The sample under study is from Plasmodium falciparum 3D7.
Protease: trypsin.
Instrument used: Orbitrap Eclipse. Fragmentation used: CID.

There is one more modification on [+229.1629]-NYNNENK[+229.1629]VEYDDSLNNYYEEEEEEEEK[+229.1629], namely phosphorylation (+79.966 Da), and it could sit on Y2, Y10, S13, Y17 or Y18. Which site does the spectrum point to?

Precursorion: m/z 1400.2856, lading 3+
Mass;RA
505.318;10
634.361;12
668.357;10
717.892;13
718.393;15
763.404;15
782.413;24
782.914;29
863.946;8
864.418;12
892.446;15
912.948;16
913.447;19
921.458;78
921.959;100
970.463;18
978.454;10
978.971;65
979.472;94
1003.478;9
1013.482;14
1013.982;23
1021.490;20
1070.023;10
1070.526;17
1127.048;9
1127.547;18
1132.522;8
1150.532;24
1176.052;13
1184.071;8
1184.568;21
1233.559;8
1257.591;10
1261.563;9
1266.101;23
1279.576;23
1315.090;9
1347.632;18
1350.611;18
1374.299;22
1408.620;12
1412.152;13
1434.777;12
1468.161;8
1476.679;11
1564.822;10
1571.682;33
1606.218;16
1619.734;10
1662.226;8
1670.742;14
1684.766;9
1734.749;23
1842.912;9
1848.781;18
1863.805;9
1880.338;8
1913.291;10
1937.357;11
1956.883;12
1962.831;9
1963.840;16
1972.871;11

Localized to S13: [+229.1629]-NYNNENK[+229.1629]VEYDDS[+79.9663]LNNYYEEEEEEEEK[+229.1629]. The assignment to S13 agrees with b10^2 at 863.946, b11^2 at 921.458 and b12^2 at 978.971, while the assignment to Y10 does not. y11 at 1734.749, y12 at 1848.781 and y13 at 1962.831 can be explained by S13 but not by Y17. Placement on S13 fits y10 at 1571.682, y11 at 1734.749 and y12 at 1848.781; placement on Y18 does not.

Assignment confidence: high, 99%
Marked peaks:
505.318 y2
634.361 y3
763.404 y4
892.446 y5
1021.490 y6
1150.532 y7
1279.576 y8
1408.620 y9
1571.682 y10
1734.749 y11
1848.781 y12
1962.831 y13
978.454 b6
668.357 b7^2
1434.777 b8
717.892 b8^2
782.413 b9^2
863.946 b10^2
921.458 b11^2
978.971 b12^2
1003.478 y6-H2O
1132.522 y7-H2O
1261.563 y8-H2O
912.948 b11-NH3^2
970.463 b12-NH3^2
1013.482 b13-H3PO4^2
1070.023 b14-H3PO4^2
1127.048 b15-H3PO4^2
1184.071 b16-H3PO4^2
718.393 b8^2 isotope
782.914 b9^2 isotope
913.447 b11-NH3^2 isotope
921.959 b11^2 isotope
979.472 b12^2 isotope
1013.982 b13-H3PO4^2 isotope
1070.526 b14-H3PO4^2 isotope
1127.547 b15-H3PO4^2 isotope
1184.568 b16-H3PO4^2 isotope
1963.840 y13 isotope